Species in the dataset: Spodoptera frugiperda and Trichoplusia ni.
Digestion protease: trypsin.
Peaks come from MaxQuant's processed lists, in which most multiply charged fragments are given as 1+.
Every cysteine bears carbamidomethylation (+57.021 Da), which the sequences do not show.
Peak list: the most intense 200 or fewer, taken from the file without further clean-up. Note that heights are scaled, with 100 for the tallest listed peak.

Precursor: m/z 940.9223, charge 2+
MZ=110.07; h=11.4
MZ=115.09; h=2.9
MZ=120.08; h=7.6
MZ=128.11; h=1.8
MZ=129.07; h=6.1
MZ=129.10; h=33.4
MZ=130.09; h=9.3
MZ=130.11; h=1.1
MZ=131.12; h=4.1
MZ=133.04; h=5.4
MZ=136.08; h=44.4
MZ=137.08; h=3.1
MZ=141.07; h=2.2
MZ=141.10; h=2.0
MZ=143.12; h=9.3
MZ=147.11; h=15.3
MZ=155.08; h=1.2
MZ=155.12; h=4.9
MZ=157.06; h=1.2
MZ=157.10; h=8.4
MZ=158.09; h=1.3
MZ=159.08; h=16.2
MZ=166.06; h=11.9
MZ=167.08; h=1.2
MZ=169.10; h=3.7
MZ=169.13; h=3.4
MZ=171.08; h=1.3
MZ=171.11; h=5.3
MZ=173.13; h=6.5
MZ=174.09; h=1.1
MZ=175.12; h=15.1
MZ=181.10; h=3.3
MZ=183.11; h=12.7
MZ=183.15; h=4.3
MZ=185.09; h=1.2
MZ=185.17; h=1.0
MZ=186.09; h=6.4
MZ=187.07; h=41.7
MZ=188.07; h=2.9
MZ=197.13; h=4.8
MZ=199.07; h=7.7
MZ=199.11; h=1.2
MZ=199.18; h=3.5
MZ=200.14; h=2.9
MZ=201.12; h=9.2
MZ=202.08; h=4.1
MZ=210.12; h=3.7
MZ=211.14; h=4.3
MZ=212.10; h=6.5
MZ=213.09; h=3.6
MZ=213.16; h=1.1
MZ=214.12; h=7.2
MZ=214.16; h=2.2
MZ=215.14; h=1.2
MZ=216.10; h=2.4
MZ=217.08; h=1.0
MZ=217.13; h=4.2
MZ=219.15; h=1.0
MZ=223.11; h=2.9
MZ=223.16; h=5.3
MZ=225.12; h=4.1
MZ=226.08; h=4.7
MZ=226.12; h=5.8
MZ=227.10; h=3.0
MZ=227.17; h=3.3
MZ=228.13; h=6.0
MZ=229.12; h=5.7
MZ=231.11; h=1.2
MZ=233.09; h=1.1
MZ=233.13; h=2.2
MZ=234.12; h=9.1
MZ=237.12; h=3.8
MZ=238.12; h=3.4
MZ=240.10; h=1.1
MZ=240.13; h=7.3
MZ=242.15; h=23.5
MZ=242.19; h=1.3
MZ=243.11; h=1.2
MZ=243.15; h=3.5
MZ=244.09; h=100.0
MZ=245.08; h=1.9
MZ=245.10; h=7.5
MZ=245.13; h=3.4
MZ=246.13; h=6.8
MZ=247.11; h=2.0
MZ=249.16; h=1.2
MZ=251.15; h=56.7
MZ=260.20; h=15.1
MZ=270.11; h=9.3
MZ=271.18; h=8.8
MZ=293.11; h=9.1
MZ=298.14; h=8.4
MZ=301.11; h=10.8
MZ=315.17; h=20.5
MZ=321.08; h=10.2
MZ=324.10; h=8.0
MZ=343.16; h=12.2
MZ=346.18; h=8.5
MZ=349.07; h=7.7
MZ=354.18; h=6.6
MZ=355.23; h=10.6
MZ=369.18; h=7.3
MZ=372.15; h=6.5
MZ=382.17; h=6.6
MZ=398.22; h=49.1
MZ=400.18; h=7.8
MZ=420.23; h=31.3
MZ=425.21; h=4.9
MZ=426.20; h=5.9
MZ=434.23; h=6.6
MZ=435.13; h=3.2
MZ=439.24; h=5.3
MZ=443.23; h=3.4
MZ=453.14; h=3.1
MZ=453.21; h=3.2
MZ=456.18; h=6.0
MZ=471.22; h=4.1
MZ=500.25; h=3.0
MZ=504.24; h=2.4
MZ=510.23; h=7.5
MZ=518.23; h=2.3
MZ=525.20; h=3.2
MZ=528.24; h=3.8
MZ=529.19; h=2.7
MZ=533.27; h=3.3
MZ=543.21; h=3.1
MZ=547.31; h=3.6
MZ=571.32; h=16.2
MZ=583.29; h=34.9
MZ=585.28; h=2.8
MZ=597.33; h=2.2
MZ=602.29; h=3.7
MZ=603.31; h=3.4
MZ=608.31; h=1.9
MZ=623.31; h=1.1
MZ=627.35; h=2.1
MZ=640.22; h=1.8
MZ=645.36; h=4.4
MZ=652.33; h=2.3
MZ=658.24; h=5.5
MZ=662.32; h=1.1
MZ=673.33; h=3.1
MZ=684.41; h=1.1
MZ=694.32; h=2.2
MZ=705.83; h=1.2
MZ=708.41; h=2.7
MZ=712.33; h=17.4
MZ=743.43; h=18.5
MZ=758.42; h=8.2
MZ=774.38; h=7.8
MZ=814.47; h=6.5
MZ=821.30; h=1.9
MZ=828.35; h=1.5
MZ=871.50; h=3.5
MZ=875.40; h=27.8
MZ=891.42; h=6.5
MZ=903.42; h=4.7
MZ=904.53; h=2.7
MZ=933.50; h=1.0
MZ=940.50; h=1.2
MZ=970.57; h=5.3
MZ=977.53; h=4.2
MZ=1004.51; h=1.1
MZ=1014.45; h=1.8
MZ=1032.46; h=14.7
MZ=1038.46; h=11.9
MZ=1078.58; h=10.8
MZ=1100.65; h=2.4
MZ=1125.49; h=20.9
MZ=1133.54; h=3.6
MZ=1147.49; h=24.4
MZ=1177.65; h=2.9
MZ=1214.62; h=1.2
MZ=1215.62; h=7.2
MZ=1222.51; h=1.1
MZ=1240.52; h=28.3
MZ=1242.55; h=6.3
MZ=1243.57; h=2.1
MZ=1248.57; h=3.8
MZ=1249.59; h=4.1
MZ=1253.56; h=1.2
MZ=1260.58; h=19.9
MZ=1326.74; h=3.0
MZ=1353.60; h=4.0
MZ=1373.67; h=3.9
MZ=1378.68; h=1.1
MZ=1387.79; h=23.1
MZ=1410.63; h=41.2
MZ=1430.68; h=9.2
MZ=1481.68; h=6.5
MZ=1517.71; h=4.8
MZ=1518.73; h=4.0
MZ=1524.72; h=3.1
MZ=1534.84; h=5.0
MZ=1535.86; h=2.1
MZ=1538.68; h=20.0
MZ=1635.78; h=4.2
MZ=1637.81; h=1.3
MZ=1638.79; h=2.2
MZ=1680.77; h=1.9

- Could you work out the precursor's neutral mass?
  First m/z − 1.00728, then × 2: 1879.830 Da.

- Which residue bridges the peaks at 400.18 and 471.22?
  The gap comes to 71.04. The residue that fits is alanine (A), residue mass 71.04.

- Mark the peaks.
  y1: 147.11
y2: 260.20
y3: 420.23
y4: 583.29
y5: 712.33
y6: 875.40
y7: 1038.46
y8: 1125.49
y9: 1240.52
y10: 1353.60
y11: 1410.63
y12: 1481.68
y13: 1538.68
b2: 187.07
b3: 244.09
b4: 343.16
b5: 400.18
b6: 471.22
b7: 528.24
y1-H2O: 129.10
y1-NH3: 130.09
y2-H2O: 242.19
y5-H2O: 694.32
y9-H2O: 1222.51
b3-H2O: 226.08
b5-H2O: 382.17
b6-H2O: 453.21
b7-H2O: 510.23
b8-H2O: 623.31
a2: 159.08
a3: 216.10
a4: 315.17
a6: 443.23
a7: 500.25
internal AG: 129.07
internal GI-CO: 143.12
internal GV: 157.10
internal GI: 171.11
internal GAG: 186.09
internal ID-CO: 201.12
internal GVG: 214.12
internal AGV: 228.13
internal ID: 229.12
internal AGI: 242.15
internal YE: 293.11
internal YC: 324.10
internal EYC-H2O: 435.13
internal EYC: 453.14
internal YYE: 456.18
internal DSYY: 529.19
internal SYYE: 543.21
imm. C(cam): 133.04
imm. Y: 136.08
y1-H2O M+1: 130.11
imm. Y M+1: 137.08
b2 M+1: 188.07
internal AGI M+1: 243.15
b3 M+1: 245.10

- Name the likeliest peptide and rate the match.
  DAGVGAGIDSYYEYCLK (near certain, 99%)

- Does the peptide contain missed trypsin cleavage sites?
  Missed sites: 0.

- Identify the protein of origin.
  alpha-1,2-Mannosidase (LOC118277199, A0A9R0DGD9, Spodoptera frugiperda), residues 266 to 282 (shared; other genes: 1).

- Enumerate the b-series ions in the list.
  b2, b3, b4, b5, b6 and b7.